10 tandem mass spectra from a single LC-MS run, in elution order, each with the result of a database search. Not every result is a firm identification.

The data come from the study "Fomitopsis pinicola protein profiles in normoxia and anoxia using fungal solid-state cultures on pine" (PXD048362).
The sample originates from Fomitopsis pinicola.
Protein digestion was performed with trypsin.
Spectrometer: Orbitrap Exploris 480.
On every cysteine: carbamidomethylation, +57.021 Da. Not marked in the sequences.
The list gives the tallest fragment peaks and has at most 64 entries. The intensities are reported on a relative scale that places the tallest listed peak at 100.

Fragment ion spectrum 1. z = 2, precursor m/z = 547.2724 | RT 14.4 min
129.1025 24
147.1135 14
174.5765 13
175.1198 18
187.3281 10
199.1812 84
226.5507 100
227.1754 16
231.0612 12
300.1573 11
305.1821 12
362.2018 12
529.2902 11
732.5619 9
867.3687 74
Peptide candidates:
- LITSSDDGSAK | fairly high
Ions assigned: y1 147.11; y3 305.18; y4 362.20; y9 867.37; b2 227.18; y1-H2O 129.10; a2 199.18; internal DD 231.06

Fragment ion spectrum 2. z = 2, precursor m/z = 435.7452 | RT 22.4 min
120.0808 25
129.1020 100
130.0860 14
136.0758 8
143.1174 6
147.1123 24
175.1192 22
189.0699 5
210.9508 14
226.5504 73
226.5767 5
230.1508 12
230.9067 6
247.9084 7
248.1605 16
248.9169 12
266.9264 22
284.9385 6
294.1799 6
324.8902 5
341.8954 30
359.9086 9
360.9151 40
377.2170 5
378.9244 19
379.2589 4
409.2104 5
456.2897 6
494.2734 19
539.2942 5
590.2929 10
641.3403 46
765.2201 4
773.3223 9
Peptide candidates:
- TKFAFTR | medium
Ions assigned: y1 175.12; y4 494.27; y5 641.34; b2 230.15; b3 377.22; imm(F) 120.08

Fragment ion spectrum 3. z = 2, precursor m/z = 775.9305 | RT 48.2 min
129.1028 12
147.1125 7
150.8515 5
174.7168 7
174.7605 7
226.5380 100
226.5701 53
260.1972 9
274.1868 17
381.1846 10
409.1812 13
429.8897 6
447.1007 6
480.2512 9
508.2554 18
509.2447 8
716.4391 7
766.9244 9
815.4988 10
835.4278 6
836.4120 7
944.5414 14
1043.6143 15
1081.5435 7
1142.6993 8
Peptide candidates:
- GVDHVVEVGGAGTILK | fairly high
Ions assigned: y1 147.11; y2 260.20; y8 716.44; y9 815.50; y10 944.54; y11 1043.61; y12 1142.70; b4 409.18; b5 508.26; b8 835.43; a2 129.10; precursor-H2O^2 766.92

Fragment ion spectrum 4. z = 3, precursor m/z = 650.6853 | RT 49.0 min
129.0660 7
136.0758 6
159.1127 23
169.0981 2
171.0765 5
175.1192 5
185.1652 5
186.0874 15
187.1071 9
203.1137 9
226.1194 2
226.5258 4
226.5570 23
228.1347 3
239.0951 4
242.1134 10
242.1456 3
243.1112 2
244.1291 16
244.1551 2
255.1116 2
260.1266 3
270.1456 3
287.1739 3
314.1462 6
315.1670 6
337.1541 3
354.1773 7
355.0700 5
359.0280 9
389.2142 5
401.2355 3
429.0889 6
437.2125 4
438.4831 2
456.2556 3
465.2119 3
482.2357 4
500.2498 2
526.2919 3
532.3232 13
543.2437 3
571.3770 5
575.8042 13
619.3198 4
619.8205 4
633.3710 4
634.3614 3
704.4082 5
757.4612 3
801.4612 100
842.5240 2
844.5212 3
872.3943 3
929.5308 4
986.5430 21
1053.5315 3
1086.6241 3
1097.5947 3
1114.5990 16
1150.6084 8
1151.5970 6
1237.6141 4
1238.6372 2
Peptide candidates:
- STAVGAILSPGGPAHSTLASR | fairly high
Ions assigned: y1 175.12; y6 634.36; y11 1053.53; y12 1150.61; y12^2 575.80; y13 1237.61; y13^2 619.32; b3 260.13; b2-H2O 171.08; b3-H2O 242.11; y13^2 13C 619.82
Probable second peptide in the scan: SVGAGQPATPFLR, 2+, precursor 650.85. Ions: b2 187.11; b3 244.13; b4 315.17; b6 500.25; y4 532.32; y5 633.37; y6 704.41; y7 801.46; y9 986.54; y11 1114.60

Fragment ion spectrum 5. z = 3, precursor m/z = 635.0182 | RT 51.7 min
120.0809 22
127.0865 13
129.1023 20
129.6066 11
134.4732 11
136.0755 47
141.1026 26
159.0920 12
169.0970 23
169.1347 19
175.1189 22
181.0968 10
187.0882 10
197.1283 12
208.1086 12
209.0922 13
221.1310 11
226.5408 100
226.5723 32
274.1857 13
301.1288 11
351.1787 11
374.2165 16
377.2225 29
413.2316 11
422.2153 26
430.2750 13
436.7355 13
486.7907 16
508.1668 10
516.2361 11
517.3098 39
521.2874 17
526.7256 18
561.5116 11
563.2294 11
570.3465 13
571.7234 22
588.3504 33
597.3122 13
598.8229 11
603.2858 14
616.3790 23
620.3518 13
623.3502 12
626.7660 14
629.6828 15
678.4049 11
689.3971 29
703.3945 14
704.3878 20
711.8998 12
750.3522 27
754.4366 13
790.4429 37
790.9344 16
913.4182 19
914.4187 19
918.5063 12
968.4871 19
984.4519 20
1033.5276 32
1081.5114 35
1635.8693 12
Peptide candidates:
- QPVPLVHVDQTTASAIAR | fairly high
Ions assigned: y1 175.12; y4 430.28; y5 517.31; y6 588.35; y7 689.40; y8 790.44; y9 918.51; y10 1033.53; b2-H2O 208.11; b2-NH3 209.09; b6-H2O 616.38; b7-NH3 754.44; b7-H2O^2 377.22; b11-H2O^2 598.82
Probable second peptide in the scan: VNHAVVTVPAYFNDAQR, 3+, precursor 634.33. Ions: b3 351.18; y3 374.22; b4 422.22; b5 521.29; y5 603.29; b6 620.35; y6 750.35; y7 913.42; y8 984.45; y9 1081.51

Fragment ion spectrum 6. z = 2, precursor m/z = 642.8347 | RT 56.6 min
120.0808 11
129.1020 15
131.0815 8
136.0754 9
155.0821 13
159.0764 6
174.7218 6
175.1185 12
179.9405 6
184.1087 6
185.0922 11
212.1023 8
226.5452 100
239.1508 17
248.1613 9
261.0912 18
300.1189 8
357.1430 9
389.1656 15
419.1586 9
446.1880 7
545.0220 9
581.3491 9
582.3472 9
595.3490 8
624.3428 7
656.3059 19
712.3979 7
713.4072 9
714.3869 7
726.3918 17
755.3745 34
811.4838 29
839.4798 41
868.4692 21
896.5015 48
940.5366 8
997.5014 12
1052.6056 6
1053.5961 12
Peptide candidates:
- VRPELMLGPSDA | fairly high
Ions assigned: y4 389.17; y5 446.19; b5 595.35; b6 726.39; b7 839.48; b8 896.50; b2-NH3 239.15; a7 811.48; internal PSD 300.12
Probable second peptide in the scan: SAMEIVGYGMTK, 2+, precursor 643.81. Ions: b2 159.08; y2 248.16; b4 419.16; y6 656.31; y7 755.37; y9 997.50

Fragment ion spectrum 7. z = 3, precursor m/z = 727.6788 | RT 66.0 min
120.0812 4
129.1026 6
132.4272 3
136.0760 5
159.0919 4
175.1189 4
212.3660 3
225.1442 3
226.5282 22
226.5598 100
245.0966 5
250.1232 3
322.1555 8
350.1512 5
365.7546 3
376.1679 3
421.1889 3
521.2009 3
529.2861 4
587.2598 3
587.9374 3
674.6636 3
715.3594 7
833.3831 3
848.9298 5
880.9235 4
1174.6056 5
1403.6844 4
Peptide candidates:
- WYAPM[Oxidation]IDNPAYKGEWAPR | fairly high
Ions assigned: y1 175.12; y4 529.29; y6 715.36; y10 1174.61; y12 1403.68; y15^2 880.92; b2 350.15; b3 421.19; y15-CH4SO^2 848.93; a2 322.16; imm(Y) 136.08; imm(W) 159.09

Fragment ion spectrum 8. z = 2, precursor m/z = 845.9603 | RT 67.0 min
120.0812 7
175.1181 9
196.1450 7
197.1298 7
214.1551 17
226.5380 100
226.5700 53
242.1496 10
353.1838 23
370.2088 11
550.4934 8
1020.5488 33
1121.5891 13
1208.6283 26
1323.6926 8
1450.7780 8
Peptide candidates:
- QIQLSTPSAGVLTGYR | fairly high
Ions assigned: y1 175.12; y10 1020.55; y11 1121.59; y12 1208.63; b2 242.15; b3 370.21; b3-NH3 353.18; a2 214.16

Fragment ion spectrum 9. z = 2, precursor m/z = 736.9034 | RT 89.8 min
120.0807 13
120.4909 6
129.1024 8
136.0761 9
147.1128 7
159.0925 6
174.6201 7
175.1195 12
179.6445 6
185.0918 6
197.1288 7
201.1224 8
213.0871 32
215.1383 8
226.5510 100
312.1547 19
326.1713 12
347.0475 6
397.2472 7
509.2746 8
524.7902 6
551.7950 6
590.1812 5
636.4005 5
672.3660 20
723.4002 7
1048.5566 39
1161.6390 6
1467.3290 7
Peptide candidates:
- VPDLPDLTLTFGGK | fairly high
Ions assigned: y1 147.11; y5 509.27; y7 723.40; y10 1048.56; y10^2 524.79; y11 1161.64; b2 197.13; b3 312.15; y1-H2O 129.10; internal PDL 326.17; imm(F) 120.08

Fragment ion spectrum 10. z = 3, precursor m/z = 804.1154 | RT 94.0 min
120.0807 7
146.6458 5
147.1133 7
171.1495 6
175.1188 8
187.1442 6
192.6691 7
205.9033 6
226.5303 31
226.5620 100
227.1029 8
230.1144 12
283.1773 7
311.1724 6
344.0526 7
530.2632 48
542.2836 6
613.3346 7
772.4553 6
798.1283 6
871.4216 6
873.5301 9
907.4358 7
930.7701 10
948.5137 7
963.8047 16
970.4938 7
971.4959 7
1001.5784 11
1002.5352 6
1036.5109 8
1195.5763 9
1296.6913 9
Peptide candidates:
- VVQGSRDEVLAAALQTAQLIAEK | fairly high
Ions assigned: y1 147.11; y7 772.46; y9 1001.58; b8 871.42; b9 970.49; b10^2 542.28; b12^2 613.33; b13 1296.69; a2 171.15; b9 13C 971.50